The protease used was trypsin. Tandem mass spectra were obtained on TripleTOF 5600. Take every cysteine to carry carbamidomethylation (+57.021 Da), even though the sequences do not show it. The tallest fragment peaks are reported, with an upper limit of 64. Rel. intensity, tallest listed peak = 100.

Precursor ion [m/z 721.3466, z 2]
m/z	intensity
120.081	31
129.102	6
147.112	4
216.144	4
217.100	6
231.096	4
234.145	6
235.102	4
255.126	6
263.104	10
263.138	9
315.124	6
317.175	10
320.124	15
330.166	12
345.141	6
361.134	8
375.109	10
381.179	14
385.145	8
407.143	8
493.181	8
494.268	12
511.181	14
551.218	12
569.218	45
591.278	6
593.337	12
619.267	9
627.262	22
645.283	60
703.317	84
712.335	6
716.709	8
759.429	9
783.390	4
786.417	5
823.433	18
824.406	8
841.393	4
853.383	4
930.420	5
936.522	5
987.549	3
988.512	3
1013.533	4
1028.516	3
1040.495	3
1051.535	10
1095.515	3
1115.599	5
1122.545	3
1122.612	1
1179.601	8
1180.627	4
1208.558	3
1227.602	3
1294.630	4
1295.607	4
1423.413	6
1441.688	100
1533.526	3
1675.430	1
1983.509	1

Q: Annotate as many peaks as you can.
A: 147.112 is y1, 234.145 is y2, 381.179 is y3, 494.268 is y4, 593.337 is y5, 823.433 is y7, 936.522 is y8, 1051.535 is y9, 1179.601 is y11, 1294.630 is y12, 263.104 is b2, 320.124 is b3, 619.267 is b6, 1208.558 is b11, 1295.607 is b12, 129.102 is y1-H2O, 759.429 is y7-CH4SO, 987.549 is y9-CH4SO, 1115.599 is y11-CH4SO, 930.420 is b9-H2O, 591.278 is a6, 712.335 is precursor-H2O++, 330.166 is int. DLT, 120.081 is immonium F

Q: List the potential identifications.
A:
1) FDGADLTEVIM[Oxidation]SK [99%]

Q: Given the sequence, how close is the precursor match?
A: The calculated m/z is 721.3476, so the error is -1.4 ppm.

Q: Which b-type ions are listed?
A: b2, b3, b6, b11 and b12.

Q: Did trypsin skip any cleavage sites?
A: Zero missed sites.